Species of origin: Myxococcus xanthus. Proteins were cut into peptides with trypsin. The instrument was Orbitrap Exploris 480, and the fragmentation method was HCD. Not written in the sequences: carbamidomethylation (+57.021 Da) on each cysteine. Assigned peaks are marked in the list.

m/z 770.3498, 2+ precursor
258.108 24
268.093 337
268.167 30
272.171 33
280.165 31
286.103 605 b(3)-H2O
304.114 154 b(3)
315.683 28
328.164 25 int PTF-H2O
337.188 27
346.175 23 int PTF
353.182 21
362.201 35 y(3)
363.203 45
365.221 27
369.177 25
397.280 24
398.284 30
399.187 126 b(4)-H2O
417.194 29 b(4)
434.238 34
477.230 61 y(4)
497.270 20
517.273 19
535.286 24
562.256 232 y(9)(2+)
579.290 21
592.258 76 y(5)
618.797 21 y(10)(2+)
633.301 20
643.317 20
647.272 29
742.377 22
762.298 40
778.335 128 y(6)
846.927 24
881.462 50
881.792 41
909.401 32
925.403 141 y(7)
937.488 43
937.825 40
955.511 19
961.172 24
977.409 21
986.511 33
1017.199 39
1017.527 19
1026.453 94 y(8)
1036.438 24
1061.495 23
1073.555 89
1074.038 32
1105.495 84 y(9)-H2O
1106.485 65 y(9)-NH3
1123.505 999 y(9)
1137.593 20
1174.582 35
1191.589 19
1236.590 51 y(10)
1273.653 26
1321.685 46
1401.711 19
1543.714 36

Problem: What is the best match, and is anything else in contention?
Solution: DSTLPTFWDDNTK [confident, 99%]

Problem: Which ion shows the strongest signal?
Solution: m/z 1123.505 is y(9): the last 9 residues (PTFWDDNTK), charge 1+.